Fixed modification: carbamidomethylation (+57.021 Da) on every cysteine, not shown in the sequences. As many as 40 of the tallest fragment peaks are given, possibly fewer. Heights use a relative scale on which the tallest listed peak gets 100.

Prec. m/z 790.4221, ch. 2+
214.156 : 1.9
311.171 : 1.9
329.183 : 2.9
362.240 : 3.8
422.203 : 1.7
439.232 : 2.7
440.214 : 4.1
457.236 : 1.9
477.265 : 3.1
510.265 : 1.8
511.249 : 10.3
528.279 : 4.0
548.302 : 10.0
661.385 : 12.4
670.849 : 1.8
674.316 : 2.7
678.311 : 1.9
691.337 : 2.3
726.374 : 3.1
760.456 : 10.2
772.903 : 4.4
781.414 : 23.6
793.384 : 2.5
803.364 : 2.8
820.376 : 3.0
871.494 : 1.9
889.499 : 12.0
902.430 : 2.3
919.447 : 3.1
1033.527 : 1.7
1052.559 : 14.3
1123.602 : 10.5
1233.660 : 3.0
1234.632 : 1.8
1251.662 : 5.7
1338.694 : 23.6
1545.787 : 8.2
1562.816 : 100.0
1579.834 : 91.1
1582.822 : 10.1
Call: QISQAYEVLADSKK (very high, 99%)
PTMs: none
Molecular formula: C69H114N18O24
Monoisotopic mass: 1578.8253 Da
Bonds covered: 10 of 13
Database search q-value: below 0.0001
Source protein: DnaJ homolog subfamily A member 1 (Dnaja1, P63037)
Neutral mass: 1578.830 Da
Order not shown by the fragments: Q1-I2, S12-K14
Interpreted peaks:
362.240,y3
477.265,y4
548.302,y5
661.385,y6
760.456,y7
889.499,y8
1052.559,y9
1123.602,y10
1251.662,y11
1338.694,y12
329.183,b3
457.236,b4
528.279,b5
691.337,b6
820.376,b7
919.447,b8
871.494,y8-H2O
1233.660,y11-H2O
1234.632,y11-NH3
311.171,b3-H2O
439.232,b4-H2O
440.214,b4-NH3
510.265,b5-H2O
511.249,b5-NH3
674.316,b6-NH3
803.364,b7-NH3
902.430,b8-NH3
214.156,a2
781.414,precursor-H2O++
1579.834,precursor

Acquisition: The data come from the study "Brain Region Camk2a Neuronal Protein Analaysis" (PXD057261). Sample species: Mus musculus. Recorded for this sample: extract: BONCAT-labelled protein enrichment (DBCO beads). Proteins were proteolysed with trypsin. The instrument used was timsTOF Pro.